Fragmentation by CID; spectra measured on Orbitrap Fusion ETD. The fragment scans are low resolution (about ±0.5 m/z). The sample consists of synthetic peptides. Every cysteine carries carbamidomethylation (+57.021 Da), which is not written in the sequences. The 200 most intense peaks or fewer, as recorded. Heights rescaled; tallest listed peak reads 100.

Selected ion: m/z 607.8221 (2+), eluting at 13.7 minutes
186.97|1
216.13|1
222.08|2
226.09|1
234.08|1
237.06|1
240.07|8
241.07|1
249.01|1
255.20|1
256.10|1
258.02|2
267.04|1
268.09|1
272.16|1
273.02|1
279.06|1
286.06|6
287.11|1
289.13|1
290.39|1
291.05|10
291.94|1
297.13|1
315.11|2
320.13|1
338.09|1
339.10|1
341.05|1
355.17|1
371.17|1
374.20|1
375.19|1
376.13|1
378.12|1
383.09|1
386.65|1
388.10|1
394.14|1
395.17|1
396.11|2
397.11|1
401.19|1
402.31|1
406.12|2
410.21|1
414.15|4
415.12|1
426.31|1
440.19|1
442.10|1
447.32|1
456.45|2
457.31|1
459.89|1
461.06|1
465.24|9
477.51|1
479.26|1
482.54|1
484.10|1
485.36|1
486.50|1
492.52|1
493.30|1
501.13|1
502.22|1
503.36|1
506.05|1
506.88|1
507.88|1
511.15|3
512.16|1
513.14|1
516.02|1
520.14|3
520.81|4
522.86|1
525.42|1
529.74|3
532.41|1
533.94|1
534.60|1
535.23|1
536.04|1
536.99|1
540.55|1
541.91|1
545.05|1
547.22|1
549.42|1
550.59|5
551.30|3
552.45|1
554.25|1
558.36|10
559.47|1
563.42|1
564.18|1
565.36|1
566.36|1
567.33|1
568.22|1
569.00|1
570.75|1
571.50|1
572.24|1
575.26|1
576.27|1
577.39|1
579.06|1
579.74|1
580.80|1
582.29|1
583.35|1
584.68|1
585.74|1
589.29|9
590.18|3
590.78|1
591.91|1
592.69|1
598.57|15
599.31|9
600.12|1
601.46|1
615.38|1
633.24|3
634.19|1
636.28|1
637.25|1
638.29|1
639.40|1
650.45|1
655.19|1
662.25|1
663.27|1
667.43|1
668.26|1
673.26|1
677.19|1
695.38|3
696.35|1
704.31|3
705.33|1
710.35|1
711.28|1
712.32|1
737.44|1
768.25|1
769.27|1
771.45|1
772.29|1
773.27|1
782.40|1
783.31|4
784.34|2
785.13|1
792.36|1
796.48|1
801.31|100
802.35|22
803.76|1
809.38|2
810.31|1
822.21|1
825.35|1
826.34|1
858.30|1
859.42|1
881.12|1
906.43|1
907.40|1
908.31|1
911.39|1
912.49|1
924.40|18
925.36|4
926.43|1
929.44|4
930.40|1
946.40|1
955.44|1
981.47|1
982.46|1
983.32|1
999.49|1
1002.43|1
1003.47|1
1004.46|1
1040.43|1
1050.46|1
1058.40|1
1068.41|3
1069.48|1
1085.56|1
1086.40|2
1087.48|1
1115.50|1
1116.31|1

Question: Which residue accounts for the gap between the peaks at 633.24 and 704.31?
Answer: For a gap of 71.07, the match is alanine (A), with residue mass 71.04.

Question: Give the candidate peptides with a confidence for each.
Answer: VGEKPALNDGSK
Posterior probability: 99%

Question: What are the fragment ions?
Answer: 291.05 is y3 | 520.14 is y5 | 633.24 is y6 | 704.31 is y7 | 801.31 is y8 | 929.44 is y9 | 465.24 is y9²⁺ | 529.74 is y10²⁺ | 558.36 is y11²⁺ | 286.06 is b3 | 414.15 is b4 | 511.15 is b5 | 695.38 is b7 | 924.40 is b9 | 1068.41 is b11 | 783.31 is y8-H2O | 520.81 is y10-H2O²⁺ | 396.11 is b4-H2O | 598.57 is prec-H2O²⁺ | 415.12 is b4 iso1 | 512.16 is b5 iso1 | 634.19 is y6 iso1 | 696.35 is b7 iso1 | 705.33 is y7 iso1 | 802.35 is y8 iso1 | 925.36 is b9 iso1 | 930.40 is y9 iso1 | 1069.48 is b11 iso1

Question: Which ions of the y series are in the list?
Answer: y3, y5, y6, y7, y8, y9, y10 and y11.

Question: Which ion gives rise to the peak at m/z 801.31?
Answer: What appears at m/z 801.31 is y8, namely the last 8 residues (PALNDGSK), charge 1+.

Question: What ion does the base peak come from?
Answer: That peak, m/z 801.31, is y8: the last 8 residues (PALNDGSK), charge 1+.